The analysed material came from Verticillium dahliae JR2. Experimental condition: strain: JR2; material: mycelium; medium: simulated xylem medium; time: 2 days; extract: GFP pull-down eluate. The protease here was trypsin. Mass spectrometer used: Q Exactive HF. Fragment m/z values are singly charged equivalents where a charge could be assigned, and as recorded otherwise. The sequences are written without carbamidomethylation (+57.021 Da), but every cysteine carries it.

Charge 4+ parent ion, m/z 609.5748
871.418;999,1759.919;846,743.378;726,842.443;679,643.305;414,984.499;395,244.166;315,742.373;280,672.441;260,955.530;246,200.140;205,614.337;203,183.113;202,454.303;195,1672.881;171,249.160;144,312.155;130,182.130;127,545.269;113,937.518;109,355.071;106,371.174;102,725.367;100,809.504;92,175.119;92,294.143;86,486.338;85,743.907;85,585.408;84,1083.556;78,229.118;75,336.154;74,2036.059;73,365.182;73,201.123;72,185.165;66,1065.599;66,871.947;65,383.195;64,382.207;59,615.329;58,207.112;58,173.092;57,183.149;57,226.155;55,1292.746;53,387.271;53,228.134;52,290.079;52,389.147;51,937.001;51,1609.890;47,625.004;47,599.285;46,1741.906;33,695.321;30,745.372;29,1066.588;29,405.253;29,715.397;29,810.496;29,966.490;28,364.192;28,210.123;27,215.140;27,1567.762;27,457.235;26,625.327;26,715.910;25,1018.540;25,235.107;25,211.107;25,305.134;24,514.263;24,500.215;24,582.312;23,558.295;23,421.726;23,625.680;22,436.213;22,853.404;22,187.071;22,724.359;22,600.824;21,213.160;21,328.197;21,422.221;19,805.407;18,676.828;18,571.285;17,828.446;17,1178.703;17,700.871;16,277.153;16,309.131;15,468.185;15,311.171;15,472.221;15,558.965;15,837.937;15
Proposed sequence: QVTAYISGEGHNIQQHSVVLVR (prob. 99%)
Formula: C106H171N33O33 | Monoisotopic mass: 2434.2717 Da | Error: -0.7 ppm | Share of listed intensity explained: 31% | Bonds covered: 16 of 21 | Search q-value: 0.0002
What each peak is: 175.119 = y1, 200.140 = a2, 210.123 = b2-H2O, 211.107 = b2-NH3, 228.134 = b2, 309.131 = internal GHN, 311.171 = b3-H2O, 312.155 = b3-NH3, 336.154 = internal TAY, 382.207 = b4-H2O, 383.195 = b4-NH3, 387.271 = y3, 405.253 = y7^2, 486.338 = y4, 545.269 = b5-H2O, 558.295 = y15^3, 585.408 = y5, 625.004 = y17^3, 672.441 = y6, 676.828 = b13-H2O^2, 715.397 = y12^2, 743.907 = y13^2, 809.504 = y7, 828.446 = y15-NH3^2, 871.947 = y16-NH3^2, 937.001 = y17^2, 1018.540 = y18^2, 1065.599 = y9, 1178.703 = y10, 1292.746 = y11, 1672.881 = y15, 1741.906 = y16-H2O, 1759.919 = y16, 2036.059 = y18